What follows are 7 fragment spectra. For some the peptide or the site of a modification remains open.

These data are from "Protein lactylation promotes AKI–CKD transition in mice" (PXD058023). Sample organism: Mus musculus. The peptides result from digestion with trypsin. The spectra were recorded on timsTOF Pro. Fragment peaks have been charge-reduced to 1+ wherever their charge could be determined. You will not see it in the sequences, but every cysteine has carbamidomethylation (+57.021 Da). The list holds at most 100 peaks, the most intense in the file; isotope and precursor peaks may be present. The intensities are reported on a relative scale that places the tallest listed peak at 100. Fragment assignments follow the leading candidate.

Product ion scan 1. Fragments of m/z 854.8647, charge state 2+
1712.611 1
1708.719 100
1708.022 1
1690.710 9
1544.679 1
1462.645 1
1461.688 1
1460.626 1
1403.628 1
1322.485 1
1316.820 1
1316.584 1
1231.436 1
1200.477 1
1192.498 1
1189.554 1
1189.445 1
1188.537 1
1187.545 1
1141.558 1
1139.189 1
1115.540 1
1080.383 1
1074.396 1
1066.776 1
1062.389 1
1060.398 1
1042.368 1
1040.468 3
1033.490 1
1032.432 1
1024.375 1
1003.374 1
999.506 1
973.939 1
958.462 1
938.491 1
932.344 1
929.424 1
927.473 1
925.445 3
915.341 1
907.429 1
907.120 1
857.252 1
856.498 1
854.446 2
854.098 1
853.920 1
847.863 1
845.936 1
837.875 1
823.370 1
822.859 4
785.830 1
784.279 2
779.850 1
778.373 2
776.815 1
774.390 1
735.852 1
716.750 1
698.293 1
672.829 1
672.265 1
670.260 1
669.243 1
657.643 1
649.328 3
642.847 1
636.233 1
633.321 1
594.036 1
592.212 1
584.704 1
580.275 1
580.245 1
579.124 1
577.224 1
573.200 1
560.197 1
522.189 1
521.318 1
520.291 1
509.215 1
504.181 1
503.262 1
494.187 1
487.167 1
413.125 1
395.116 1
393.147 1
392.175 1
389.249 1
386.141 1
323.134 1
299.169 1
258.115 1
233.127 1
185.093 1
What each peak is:
m/z 389.249: y2
m/z 520.291: y3
m/z 649.328: y4
m/z 778.373: y5
m/z 925.445: y6
m/z 1040.468: y7
m/z 1187.545: y8
m/z 1316.584: y9
m/z 1403.628: y10
m/z 1460.626: y11
m/z 393.147: b4
m/z 522.189: b5
m/z 669.243: b6
m/z 784.279: b7
m/z 1060.398: b9
m/z 1189.445: b10
m/z 503.262: y3-NH3
m/z 907.429: y6-H2O
m/z 1544.679: y12-NH3
m/z 185.093: b2-CH4SO
m/z 504.181: b5-H2O
m/z 1042.368: b9-H2O
m/z 822.859: precursor-CH4SO²⁺
m/z 1708.719: precursor
Peptide call: M[Oxidation]TGSEFDFEEMK[hydroxyisobutyryl]R - 40%

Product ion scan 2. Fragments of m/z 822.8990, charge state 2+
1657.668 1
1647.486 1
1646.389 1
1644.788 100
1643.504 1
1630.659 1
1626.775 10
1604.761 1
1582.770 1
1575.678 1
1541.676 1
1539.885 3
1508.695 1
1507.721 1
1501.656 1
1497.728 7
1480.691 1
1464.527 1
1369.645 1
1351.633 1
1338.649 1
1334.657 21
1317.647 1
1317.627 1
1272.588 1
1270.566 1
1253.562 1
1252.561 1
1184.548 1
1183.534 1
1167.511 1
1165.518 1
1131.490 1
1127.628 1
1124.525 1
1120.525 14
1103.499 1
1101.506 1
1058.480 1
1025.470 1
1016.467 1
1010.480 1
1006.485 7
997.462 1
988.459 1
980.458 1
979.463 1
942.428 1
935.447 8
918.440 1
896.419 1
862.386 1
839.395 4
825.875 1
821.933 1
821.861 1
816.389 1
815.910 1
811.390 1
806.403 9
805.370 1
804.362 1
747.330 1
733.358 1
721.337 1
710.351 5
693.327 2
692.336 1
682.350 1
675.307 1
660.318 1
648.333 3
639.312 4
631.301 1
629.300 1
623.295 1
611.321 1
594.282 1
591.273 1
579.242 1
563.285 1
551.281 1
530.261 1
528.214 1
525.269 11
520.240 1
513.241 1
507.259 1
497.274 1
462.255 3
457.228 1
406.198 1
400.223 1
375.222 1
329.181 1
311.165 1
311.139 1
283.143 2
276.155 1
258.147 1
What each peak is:
m/z 276.155: y2
m/z 375.222: y3
m/z 462.255: y4
m/z 648.333: y5
m/z 806.403: y7
m/z 935.447: y8
m/z 1006.485: y9
m/z 1120.525: y10
m/z 1334.657: y11
m/z 1497.728: y12
m/z 311.139: b2
m/z 525.269: b3
m/z 639.312: b4
m/z 710.351: b5
m/z 839.395: b6
m/z 896.419: b7
m/z 997.462: b8
m/z 1183.534: b9
m/z 1270.566: b10
m/z 1369.645: b11
m/z 258.147: y2-H2O
m/z 631.301: y5-NH3
m/z 1103.499: y10-NH3
m/z 1317.627: y11-NH3
m/z 507.259: b3-H2O
m/z 692.336: b5-H2O
m/z 693.327: b5-NH3
m/z 1165.518: b9-H2O
m/z 1252.561: b10-H2O
m/z 1351.633: b11-H2O
m/z 283.143: a2
m/z 497.274: a3
m/z 611.321: a4
m/z 682.350: a5
m/z 1644.788: precursor
m/z 329.181: K[hydroxyisobutyryl]N internal
m/z 563.285: YK[hydroxyisobutyryl]NA internal
m/z 1253.562: b10-H2O+i
Peptide call: FYK[hydroxyisobutyryl]NAEGTWSVEK - 90%
Modified residues: hydroxyisobutyrylation on K3; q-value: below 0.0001; From protein: Methanethiol oxidase (Selenbp1, P17563)

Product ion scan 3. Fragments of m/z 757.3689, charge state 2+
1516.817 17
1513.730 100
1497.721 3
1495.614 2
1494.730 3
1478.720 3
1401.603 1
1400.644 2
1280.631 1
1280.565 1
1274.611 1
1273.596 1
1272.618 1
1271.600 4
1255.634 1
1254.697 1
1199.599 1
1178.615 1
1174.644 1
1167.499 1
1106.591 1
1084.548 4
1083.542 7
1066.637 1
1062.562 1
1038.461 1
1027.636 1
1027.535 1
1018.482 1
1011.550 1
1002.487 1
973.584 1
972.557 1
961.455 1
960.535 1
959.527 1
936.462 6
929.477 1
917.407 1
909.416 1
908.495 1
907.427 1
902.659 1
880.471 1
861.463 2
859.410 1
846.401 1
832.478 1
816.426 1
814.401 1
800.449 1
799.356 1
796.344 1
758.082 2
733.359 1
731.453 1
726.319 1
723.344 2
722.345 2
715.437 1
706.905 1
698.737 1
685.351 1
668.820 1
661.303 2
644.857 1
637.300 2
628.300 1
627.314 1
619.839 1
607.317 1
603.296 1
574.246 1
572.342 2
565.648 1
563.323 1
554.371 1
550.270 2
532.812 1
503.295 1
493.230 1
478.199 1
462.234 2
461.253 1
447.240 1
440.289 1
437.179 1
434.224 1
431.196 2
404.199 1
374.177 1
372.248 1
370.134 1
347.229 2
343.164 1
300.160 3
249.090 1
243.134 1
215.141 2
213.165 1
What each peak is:
m/z 347.229: y3
m/z 607.317: y5
m/z 722.345: y6
m/z 936.462: y7
m/z 1083.542: y8
m/z 1271.600: y10
m/z 1400.644: y11
m/z 243.134: b2
m/z 300.160: b3
m/z 431.196: b4
m/z 907.427: b7
m/z 1038.461: b8
m/z 1167.499: b9
m/z 215.141: a2
m/z 1513.730: precursor
m/z 1084.548: y8+i
Peptide call: LEGMFK[hydroxyisobutyryl]DMELSK - 90%
Modified residues: hydroxyisobutyrylation on K6; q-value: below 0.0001

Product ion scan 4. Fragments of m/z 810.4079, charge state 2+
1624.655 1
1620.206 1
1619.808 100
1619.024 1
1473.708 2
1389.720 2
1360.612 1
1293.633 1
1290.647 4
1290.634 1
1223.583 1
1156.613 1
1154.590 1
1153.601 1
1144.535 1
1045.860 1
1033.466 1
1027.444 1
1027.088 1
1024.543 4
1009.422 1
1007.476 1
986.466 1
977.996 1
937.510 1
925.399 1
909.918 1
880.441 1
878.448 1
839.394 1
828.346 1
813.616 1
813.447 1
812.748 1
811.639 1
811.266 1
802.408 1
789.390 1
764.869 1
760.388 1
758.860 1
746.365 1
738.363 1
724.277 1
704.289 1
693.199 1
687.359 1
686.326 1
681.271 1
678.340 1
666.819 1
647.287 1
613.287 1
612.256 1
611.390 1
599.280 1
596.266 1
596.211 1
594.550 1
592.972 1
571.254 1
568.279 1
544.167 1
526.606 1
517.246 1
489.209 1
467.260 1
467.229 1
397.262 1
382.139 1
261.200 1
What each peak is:
m/z 397.262: y3
m/z 611.390: y4
m/z 937.510: y6
m/z 1024.543: y7
m/z 1153.601: y8
m/z 1290.647: y9
m/z 1389.720: y10
m/z 467.229: b4
m/z 596.266: b5
m/z 1009.422: b8
m/z 1360.612: b10
m/z 1473.708: b11
m/z 828.346: b7-H2O
m/z 1619.808: precursor
Peptide call: TEVHESYYK[hydroxyisobutyryl]HLK - 40%

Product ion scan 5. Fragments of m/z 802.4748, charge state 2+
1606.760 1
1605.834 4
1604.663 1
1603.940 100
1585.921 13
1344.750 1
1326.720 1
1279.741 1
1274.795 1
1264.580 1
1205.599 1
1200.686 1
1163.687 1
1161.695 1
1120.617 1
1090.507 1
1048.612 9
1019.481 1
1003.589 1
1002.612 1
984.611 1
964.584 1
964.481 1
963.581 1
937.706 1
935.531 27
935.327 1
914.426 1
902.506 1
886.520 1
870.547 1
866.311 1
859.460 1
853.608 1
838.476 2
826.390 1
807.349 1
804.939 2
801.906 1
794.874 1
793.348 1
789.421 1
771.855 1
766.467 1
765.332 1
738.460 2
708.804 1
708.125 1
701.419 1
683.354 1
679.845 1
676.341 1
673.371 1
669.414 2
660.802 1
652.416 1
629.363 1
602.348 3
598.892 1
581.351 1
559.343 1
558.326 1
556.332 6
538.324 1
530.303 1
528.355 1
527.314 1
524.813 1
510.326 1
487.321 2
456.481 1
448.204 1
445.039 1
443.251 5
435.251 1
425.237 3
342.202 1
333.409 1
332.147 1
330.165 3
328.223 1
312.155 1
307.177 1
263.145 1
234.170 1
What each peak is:
m/z 487.321: y4
m/z 602.348: y5
m/z 701.419: y6
m/z 838.476: y7
m/z 935.531: y8
m/z 1048.612: y9
m/z 524.813: y9²⁺
m/z 1161.695: y10
m/z 581.351: y10²⁺
m/z 1274.795: y11
m/z 330.165: b2
m/z 443.251: b3
m/z 556.332: b4
m/z 669.414: b5
m/z 766.467: b6
m/z 1002.612: b8
m/z 1344.750: b11
m/z 342.202: y6-H2O²⁺
m/z 312.155: b2-H2O
m/z 425.237: b3-H2O
m/z 538.324: b4-H2O
m/z 1326.720: b11-H2O
m/z 1603.940: precursor
m/z 676.341: PHVDVQ internal
Peptide call: EK[Lactyl]LILPHVDVQLK - 70%

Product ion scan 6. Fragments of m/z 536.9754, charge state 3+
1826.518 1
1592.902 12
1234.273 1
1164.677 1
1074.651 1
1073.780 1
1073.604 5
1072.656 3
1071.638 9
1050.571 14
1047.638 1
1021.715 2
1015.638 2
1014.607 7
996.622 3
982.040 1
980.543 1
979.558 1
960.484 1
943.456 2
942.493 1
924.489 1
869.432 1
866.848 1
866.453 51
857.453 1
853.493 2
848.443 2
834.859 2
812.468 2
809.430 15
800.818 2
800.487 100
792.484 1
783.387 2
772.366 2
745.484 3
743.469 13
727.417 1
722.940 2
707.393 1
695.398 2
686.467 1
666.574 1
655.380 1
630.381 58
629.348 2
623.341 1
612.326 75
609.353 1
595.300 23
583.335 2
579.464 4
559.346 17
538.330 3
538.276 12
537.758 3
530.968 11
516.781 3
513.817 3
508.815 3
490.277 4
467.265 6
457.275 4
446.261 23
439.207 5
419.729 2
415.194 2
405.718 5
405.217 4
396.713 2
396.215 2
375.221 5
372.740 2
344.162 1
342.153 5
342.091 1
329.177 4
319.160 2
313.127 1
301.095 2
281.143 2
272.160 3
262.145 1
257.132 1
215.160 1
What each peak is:
m/z 262.145: y2
m/z 375.221: y3
m/z 446.261: y4
m/z 559.346: y5
m/z 630.381: y6
m/z 743.469: y7
m/z 800.487: y8
m/z 1014.607: y9
m/z 1071.638: y10
m/z 342.153: b3
m/z 439.207: b4
m/z 595.300: b6
m/z 809.430: b7
m/z 405.217: b7²⁺
m/z 866.453: b8
m/z 490.277: b9²⁺
m/z 1050.571: b10
m/z 996.622: y9-H2O
m/z 727.417: y14-H2O²⁺
m/z 396.215: b7-H2O²⁺
m/z 396.713: b7-NH3²⁺
m/z 848.443: b8-H2O
m/z 516.781: b10-H2O²⁺
m/z 530.968: precursor-H2O³⁺
m/z 272.160: GK[hydroxyisobutyryl] internal
Peptide call: HGFPVGK[hydroxyisobutyryl]GLAIALDK - 90%
Modified residues: hydroxyisobutyrylation on K7; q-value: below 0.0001; From protein: Glutathione hydrolase 1 proenzyme (Ggt1, Q60928)

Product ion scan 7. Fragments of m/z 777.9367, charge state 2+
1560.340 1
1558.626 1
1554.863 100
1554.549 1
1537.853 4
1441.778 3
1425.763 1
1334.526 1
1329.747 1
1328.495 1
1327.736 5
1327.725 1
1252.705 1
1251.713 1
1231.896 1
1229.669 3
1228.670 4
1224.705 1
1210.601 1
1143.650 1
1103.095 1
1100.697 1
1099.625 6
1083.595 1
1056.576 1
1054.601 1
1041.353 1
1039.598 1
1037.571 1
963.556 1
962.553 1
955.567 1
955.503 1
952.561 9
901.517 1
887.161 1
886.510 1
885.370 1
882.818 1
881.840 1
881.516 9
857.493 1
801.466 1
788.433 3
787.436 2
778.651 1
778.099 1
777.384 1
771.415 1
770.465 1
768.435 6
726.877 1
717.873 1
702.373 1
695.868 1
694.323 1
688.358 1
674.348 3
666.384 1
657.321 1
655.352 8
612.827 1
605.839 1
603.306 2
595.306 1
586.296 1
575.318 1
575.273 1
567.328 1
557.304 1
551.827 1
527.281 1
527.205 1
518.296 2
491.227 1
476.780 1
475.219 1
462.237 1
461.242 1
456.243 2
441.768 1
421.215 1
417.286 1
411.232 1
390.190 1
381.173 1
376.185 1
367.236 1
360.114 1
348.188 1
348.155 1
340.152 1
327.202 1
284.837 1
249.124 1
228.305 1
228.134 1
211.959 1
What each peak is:
m/z 518.296: y3
m/z 655.352: y4
m/z 768.435: y5
m/z 881.516: y6
m/z 952.561: y7
m/z 476.780: y7²⁺
m/z 1099.625: y8
m/z 1228.670: y9
m/z 1327.736: y10
m/z 1441.778: y11
m/z 228.134: b2
m/z 327.202: b3
m/z 456.243: b4
m/z 603.306: b5
m/z 674.348: b6
m/z 787.436: b7
m/z 1037.571: b9
m/z 1251.713: b10
m/z 605.839: y9-H2O²⁺
m/z 586.296: b5-NH3
m/z 657.321: b6-NH3
m/z 575.318: a5
m/z 1554.863: precursor
m/z 348.155: EFA internal
m/z 376.185: VEF internal
m/z 461.242: EFAL internal
m/z 1229.669: y9+i
Peptide call: LNVEFALIHK[hydroxyisobutyryl]ER - 90%
Modified residues: hydroxyisobutyrylation on K10; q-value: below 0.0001; From protein: Ribose-phosphate pyrophosphokinase 2 (Prps2, Q9CS42)